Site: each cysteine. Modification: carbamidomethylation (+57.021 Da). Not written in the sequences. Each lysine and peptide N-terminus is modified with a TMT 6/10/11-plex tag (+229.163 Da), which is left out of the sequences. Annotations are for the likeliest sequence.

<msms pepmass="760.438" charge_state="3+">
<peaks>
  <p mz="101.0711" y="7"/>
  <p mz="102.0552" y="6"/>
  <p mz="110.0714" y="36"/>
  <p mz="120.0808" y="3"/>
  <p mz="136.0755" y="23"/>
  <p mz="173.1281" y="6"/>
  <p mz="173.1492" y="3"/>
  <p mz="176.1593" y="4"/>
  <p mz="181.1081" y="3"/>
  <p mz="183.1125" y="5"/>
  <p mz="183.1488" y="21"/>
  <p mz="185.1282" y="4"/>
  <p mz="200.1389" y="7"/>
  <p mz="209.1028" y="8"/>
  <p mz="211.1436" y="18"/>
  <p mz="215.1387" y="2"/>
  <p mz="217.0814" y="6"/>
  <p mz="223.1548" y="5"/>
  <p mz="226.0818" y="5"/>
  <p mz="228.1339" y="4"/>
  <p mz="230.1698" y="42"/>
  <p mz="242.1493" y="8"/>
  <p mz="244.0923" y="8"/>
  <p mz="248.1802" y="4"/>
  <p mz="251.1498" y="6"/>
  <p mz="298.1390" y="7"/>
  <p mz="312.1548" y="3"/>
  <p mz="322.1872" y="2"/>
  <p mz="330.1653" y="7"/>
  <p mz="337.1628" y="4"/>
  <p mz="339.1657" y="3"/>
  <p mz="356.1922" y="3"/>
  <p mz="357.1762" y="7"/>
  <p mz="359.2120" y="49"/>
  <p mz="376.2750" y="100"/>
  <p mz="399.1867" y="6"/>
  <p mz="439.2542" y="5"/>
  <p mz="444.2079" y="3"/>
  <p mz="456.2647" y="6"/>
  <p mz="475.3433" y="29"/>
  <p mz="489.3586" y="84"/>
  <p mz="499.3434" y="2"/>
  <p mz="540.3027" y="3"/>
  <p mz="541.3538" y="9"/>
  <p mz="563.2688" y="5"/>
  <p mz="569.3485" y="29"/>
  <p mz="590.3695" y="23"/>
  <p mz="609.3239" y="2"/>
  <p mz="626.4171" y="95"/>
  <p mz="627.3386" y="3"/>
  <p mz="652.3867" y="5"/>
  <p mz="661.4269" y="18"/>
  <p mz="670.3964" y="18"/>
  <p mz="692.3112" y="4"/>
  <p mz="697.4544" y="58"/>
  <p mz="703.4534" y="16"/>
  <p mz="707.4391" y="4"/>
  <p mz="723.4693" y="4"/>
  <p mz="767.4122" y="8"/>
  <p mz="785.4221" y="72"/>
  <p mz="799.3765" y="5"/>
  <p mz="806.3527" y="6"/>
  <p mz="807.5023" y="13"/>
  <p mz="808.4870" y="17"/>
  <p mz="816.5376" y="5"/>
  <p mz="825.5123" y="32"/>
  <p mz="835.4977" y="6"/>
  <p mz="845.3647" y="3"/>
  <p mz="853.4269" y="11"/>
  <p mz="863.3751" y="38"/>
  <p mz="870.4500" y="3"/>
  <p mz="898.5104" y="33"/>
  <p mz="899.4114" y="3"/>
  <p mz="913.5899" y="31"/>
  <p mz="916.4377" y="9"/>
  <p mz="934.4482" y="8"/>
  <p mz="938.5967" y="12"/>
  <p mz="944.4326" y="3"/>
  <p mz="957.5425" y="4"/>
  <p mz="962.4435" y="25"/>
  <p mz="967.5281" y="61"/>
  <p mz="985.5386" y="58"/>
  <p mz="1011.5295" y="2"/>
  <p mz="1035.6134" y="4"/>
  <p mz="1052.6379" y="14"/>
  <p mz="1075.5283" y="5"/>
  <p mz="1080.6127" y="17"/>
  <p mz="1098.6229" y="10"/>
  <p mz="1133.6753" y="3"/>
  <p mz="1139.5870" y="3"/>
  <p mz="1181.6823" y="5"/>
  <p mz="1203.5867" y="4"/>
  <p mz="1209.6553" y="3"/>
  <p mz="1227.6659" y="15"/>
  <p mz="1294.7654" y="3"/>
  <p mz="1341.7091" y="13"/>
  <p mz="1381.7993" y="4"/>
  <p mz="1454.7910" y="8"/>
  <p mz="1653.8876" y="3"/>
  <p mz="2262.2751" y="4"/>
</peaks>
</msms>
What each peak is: 101.07 immonium Q, 102.06 immonium E, 110.07 immonium H, 181.11 int. AH-CO, 183.15 int. PI-CO, 200.14 int. NI-CO, 209.10 int. AH, 211.14 int. PI, 215.14 int. IT, 217.08 int. TD, 223.15 int. HL-CO, 226.08 int. EN-H2O, 228.13 int. NI, 230.17 whole tag, 242.15 int. IQ, 244.09 int. EN, 251.15 int. HL, 312.15 int. ITD-H2O, 322.19 int. AHL, 330.17 int. ITD, 337.16 int. QAH, 339.17 int. LEN-H2O, 356.19 int. NIQ, 357.18 int. LEN, 359.21 b1, 376.28 y1, 444.21 int. SLEN, 456.26 b2, 489.36 y2, 540.30 int. PITDL, 541.35 a3, 569.35 b3, 626.42 y3, 652.39 b4-H2O, 670.40 b4, 697.45 y4, 767.41 b5-H2O, 785.42 b5, 808.49 y5-NH3, 825.51 y5, 898.51 b6, 938.60 y6, 957.54 a7, 967.53 b7-H2O, 985.54 b7, 1035.61 y7-NH3, 1052.64 y7, 1080.61 b8-H2O, 1098.62 b8, 1181.68 y8, 1209.66 b9-H2O, 1227.67 b9, 1294.77 y9, 1341.71 b10, 1381.80 y10, 1454.79 b11, 1653.89 b13
Proposed sequence: EPITDLSLENIQAHLK [very strong]
PTMs: only the fixed ones; Chemical formula: C96[13C]8H173N23[15N]2O31; Theoretical neutral mass: 2278.2938 Da; Bonds covered: 15 of 15; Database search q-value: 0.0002; Precursor neutral mass: 2278.292 Da

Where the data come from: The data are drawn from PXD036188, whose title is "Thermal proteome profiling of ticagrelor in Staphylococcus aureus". Sample source (organism): Staphylococcus aureus. Sample details: tmt mix: ticagrelor doses and temperatures (2D thermal proteome profiling). The digest was prepared with trypsin. Instrument = Q Exactive.